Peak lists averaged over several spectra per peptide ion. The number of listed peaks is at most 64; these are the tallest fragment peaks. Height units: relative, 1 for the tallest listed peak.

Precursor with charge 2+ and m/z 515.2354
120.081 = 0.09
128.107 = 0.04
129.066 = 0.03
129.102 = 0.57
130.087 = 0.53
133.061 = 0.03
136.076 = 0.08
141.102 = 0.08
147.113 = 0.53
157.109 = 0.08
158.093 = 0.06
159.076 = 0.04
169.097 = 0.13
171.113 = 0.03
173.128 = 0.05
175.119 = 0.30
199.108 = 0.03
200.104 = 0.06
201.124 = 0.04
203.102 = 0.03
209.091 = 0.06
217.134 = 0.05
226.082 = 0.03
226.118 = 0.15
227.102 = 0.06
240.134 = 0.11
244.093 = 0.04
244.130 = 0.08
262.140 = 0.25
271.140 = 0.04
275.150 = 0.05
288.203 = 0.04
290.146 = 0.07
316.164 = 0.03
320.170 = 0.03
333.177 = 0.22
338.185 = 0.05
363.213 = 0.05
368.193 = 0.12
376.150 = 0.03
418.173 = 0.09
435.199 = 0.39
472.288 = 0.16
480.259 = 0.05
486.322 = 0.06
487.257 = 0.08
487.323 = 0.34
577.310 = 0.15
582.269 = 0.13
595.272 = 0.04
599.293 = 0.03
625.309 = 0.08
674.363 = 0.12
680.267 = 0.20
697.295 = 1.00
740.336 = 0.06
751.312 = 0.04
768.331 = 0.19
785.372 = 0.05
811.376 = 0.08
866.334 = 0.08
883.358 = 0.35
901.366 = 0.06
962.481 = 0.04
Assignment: RYDFDADK
Match confidence: very high
Elemental formula: C45H64N12O16; Monoisotopic mass: 1028.4563 Da
Fragment matches: immonium F 120.081; y1-H2O 129.102; y1-NH3 130.087; immonium Y 136.076; y1 147.113; y2-H2O 244.130; y2 262.140; b2 320.170; y3 333.177; b3-NH3 418.173; b3 435.199; b4 582.269; y5 595.272; b5-NH3 680.267; b5 697.295; a6 740.336; b6-NH3 751.312; b6 768.331; b7-NH3 866.334; b7 883.358

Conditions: Species: Escherichia coli. Acquired with HCD fragmentation.